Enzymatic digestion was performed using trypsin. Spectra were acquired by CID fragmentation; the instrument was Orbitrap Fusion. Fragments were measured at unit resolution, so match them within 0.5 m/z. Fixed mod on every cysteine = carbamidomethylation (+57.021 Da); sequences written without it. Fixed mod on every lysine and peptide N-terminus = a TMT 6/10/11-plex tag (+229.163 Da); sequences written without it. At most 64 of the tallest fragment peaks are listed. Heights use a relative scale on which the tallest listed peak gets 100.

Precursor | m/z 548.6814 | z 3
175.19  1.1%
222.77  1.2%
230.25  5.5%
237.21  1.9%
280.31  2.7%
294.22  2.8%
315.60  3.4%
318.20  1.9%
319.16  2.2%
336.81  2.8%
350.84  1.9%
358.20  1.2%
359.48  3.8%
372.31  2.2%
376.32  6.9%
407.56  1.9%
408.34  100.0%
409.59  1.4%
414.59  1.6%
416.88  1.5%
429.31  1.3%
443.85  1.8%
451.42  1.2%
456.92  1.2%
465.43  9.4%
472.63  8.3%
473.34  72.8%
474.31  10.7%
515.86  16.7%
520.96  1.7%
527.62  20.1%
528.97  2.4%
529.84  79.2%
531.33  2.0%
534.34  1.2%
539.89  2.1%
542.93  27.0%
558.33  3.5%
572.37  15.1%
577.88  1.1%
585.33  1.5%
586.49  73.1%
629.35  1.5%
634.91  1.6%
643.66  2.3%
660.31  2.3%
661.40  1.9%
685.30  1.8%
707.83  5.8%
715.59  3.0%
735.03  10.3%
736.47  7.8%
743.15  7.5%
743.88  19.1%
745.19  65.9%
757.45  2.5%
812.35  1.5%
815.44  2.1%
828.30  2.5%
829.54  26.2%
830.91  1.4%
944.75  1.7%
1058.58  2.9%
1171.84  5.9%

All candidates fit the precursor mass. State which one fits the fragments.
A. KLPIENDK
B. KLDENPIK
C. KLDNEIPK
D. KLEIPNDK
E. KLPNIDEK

Option: C; peptide: KLDNEIPK.

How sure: confident, 99%
Fragment ions: 376.32 [y1] | 408.34 [b3^2] | 465.43 [b4^2] | 472.63 [y6^2] | 473.34 [y2] | 474.31 [y2 iso1] | 542.93 [prec-H2O^3] | 586.49 [y3] | 715.59 [y4] | 815.44 [b3] | 829.54 [y5] | 1058.58 [b5] | 1171.84 [b6]